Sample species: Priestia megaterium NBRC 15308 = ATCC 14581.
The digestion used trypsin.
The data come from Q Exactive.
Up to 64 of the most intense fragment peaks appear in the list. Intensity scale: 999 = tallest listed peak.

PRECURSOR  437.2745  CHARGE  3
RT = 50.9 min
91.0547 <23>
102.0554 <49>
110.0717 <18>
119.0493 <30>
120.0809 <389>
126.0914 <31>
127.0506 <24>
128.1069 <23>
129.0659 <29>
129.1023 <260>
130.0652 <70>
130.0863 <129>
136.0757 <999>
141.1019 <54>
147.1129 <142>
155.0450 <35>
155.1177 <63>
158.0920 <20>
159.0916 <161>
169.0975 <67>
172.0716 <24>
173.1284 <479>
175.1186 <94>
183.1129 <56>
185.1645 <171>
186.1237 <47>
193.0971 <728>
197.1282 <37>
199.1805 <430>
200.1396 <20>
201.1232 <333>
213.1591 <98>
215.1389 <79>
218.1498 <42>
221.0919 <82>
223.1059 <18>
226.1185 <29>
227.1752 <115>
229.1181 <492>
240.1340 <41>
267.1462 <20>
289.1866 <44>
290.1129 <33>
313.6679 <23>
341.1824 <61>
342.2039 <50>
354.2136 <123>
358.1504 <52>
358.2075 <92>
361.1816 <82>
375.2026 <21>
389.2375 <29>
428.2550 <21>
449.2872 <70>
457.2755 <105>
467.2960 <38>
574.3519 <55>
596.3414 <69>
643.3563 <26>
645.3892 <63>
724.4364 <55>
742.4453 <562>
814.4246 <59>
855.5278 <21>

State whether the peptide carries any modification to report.
The answer is no.

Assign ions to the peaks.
{"742.4453": "y7+", "199.1805": "a2+", "129.1023": "y1-H2O+", "147.1129": "y1+", "130.0863": "y1-NH3+", "354.2136": "int. PAGK", "227.1752": "b2+", "596.3414": "int. PAGKLE", "645.3892": "y6+", "574.3519": "y5+", "724.4364": "y7-H2O+", "342.2039": "int. LVE", "102.0554": "immonium E", "467.2960": "int. PAGKL", "226.1185": "int. PAG", "389.2375": "y3+", "855.5278": "y8+"}

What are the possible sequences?
ILVEIPAGKLEK - almost certain

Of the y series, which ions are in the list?
y1, y3, y5, y6, y7 and y8.

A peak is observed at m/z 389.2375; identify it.
The ion at m/z 389.2375 is y3+, corresponding to the last 3 residues (LEK), charge 1+.